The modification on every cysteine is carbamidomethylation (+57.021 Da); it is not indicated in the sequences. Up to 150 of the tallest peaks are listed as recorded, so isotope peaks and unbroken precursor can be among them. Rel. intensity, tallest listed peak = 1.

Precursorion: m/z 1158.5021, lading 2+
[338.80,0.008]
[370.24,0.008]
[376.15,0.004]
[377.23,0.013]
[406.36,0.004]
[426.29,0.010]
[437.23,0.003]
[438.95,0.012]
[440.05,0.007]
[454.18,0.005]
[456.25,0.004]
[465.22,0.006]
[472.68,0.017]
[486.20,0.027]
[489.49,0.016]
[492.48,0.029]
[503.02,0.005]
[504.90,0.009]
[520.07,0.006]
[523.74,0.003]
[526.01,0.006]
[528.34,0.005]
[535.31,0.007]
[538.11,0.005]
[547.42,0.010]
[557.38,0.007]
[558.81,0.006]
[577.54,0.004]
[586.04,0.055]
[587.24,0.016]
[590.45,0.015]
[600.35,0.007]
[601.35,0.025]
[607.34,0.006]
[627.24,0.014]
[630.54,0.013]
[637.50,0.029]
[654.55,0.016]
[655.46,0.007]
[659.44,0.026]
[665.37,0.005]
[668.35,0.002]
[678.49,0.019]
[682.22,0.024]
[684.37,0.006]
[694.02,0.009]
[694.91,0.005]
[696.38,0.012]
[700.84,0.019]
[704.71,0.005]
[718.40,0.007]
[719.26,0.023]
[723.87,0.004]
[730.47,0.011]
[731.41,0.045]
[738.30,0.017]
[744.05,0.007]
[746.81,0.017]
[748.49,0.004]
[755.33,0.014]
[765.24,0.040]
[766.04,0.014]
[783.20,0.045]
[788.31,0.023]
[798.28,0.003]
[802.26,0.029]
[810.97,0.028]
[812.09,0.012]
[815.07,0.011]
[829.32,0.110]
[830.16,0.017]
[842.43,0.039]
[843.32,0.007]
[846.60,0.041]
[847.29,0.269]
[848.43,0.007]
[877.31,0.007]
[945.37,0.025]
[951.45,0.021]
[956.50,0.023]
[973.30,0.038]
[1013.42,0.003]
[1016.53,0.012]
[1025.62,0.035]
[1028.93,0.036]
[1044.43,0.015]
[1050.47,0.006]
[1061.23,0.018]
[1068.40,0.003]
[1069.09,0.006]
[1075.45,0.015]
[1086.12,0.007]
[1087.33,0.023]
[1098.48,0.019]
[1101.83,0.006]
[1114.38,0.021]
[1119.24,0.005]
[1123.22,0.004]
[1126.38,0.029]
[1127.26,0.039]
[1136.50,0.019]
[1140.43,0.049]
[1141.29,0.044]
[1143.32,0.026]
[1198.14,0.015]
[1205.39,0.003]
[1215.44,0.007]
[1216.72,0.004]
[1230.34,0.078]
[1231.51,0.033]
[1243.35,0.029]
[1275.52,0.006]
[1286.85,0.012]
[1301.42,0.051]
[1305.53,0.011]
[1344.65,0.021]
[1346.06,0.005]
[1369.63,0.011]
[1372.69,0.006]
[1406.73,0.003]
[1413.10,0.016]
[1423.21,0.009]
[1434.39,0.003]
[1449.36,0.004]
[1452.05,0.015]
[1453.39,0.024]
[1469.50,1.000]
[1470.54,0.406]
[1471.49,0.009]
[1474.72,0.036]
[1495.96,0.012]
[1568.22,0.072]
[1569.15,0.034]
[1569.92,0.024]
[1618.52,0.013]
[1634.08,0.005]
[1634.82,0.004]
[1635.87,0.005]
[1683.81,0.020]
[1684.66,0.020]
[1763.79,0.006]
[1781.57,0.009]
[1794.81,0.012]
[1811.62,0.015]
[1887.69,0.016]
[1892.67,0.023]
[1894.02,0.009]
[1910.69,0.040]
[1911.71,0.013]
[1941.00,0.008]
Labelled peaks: 1469.50 is y13, 1470.54 is y13 M+1, 847.29 is b7, 829.32 is b7-H2O, 1230.34 is y10, 1301.42 is y11, 1910.69 is b16, 973.30 is y8, 1474.72 is b13, 1231.51 is y10 M+1, 682.22 is y6, 1892.67 is b16-H2O, 1683.81 is y15, 1684.66 is y15 M+1, 1911.71 is b16 M+1, 848.43 is b7 M+1
Matches:
1) M(ox)LDEQDVPAAEQMCFETSAK	near certain
Modifications: oxidation on M1; Precursor error: +6.1 ppm; Explained intensity: 52%; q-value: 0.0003; Protein's organism: Homo sapiens

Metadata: Sampled organism(s): Homo sapiens. The sample: material: cultured cells; health: colorectal cancer; mixed cell lines: SW480 (non-metastatic) and SW620 (metastatic). Protease: trypsin. Recorded on LTQ Orbitrap Velos. MS2 resolution: low (0.5 m/z tolerance).